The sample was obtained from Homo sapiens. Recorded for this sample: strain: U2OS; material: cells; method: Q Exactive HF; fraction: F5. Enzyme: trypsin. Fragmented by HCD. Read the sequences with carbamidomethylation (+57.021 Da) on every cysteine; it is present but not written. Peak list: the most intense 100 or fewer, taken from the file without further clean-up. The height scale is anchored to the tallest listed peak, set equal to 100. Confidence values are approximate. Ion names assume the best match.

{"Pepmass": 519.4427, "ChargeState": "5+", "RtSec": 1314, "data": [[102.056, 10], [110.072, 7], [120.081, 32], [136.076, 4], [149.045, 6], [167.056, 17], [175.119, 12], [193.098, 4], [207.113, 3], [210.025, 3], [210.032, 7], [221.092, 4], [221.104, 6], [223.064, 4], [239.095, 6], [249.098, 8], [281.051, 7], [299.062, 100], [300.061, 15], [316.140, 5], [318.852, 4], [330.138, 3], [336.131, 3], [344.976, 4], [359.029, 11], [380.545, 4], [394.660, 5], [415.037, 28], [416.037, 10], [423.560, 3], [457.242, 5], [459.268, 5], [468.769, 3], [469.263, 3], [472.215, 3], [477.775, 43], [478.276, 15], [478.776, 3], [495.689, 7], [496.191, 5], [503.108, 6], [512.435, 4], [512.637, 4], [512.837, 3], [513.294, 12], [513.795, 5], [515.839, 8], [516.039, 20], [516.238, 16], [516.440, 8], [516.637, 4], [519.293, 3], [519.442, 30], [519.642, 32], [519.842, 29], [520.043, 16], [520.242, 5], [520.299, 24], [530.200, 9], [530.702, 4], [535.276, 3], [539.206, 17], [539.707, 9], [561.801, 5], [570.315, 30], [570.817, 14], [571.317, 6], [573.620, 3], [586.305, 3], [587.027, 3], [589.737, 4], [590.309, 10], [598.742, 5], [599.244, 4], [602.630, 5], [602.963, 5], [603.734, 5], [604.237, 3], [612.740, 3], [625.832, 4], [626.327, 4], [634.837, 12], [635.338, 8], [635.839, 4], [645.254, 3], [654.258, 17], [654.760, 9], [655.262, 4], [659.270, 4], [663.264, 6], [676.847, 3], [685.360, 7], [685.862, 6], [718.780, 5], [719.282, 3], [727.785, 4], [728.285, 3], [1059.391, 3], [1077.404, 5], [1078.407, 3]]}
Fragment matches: 477.775 -> y7++; 120.081 -> imm(F); 519.642 -> precursor^5 iso1; 570.315 -> y9++; 519.442 -> precursor^5; 519.842 -> precursor^5 iso2; 516.039 -> precursor-NH3^5; 654.258 -> b11-H2O++; 539.206 -> b9++; 520.043 -> precursor^5 iso3; 516.238 -> precursor-NH3^5 iso1; 478.276 -> y7++ iso1; 570.817 -> y9++ iso1; 634.837 -> y10++; 175.119 -> y1; 513.294 -> y8++; 102.056 -> imm(E); 530.200 -> b9-H2O++; 654.760 -> b11-H2O++ iso1; 539.707 -> b9++ iso1; 249.098 -> b2; 516.440 -> precursor-NH3^5 iso2; 635.338 -> y10++ iso1; 515.839 -> precursor-H2O^5; 495.689 -> b8++; 685.360 -> y11++; 110.072 -> imm(H); 221.104 -> a2; 685.862 -> y11++ iso1; 571.317 -> y9++ iso2; 663.264 -> b11++; 1077.404 -> b9; 603.734 -> b10-H2O++; 394.660 -> b6++; 602.963 -> y15+++ iso1; 602.630 -> y15+++; 457.242 -> y11+++; 561.801 -> y9-NH3++; 496.191 -> b8++ iso1; 718.780 -> b12-H2O++; 513.795 -> y8++ iso1; 530.702 -> b9-H2O++ iso1; 380.545 -> y9+++; 625.832 -> y10-H2O++; 635.839 -> y10++ iso2; 727.785 -> b12++; 318.852 -> y7+++; 655.262 -> b11-H2O++ iso2; 516.637 -> precursor-NH3^5 iso3; 659.270 -> b5; 336.131 -> b3; 1059.391 -> b9-H2O; 612.740 -> b10++; 330.138 -> b5++; 423.560 -> y10+++; 676.847 -> y11-NH3++; 1078.407 -> b9 iso1; 478.776 -> y7++ iso2; 535.276 -> y13+++; 469.263 -> y7-NH3++; 573.620 -> y14+++; 728.285 -> b12++ iso1; 604.237 -> b10-H2O++ iso1; 719.282 -> b12-H2O++ iso1
Hits:
* [Gln->pyro-Glu]-QHSWHESDSFTENAPCRPLRR 99%
Mods: cyclisation to pyroglutamate on the N-terminus
Elemental formula: C110H161N37O35S
Error: +3.6 ppm
Bond coverage: 13 of 20
Source protein: G patch domain-containing protein 2-like (GPATCH2L, Q9NWQ4)
Protein's organism: Homo sapiens
Neutral mass: 2592.177 Da
Stretches of unproven order: Q1-H2, W4-H5, P15-R20